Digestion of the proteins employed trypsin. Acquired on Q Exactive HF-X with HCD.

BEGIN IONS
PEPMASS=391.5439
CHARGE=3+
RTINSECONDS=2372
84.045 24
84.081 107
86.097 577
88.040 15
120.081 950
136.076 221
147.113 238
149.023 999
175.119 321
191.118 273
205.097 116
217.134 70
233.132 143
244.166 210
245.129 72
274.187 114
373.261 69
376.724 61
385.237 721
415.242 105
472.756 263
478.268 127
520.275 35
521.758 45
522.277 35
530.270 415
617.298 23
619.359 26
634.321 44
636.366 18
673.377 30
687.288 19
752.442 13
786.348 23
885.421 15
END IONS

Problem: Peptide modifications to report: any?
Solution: Nope.

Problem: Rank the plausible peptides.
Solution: LDDRNWVVR, probability 99%

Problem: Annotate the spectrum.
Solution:
86.097 → imm(L/I)
88.040 → imm(D)
175.119 → y1
274.187 → y2
415.242 → y6++
472.756 → y7++
521.758 → y8-NH3++
530.270 → y8++
673.377 → y5